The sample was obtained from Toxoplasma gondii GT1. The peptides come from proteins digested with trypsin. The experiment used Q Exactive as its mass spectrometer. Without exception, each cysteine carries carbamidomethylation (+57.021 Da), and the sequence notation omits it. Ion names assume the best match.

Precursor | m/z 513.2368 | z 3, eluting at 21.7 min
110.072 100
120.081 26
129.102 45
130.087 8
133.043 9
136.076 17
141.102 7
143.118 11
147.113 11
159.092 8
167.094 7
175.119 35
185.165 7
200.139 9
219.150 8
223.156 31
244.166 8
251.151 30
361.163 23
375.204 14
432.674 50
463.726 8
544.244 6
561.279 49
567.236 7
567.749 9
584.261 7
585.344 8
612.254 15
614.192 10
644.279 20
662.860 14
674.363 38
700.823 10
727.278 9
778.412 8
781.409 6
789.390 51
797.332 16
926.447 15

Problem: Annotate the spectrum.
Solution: 110.072 is imm. H, 133.043 is imm. C(cam), 159.092 is imm. W, 175.119 is y1, 223.156 is a2, 251.151 is b2, 432.674 is b7++, 463.726 is y7++, 561.279 is y4, 584.261 is a5, 612.254 is b5, 644.279 is y10++, 674.363 is y5, 700.823 is y11++, 789.390 is y6, 926.447 is y7

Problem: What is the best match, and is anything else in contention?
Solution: HLSNCHDIWAER (very high, 99%)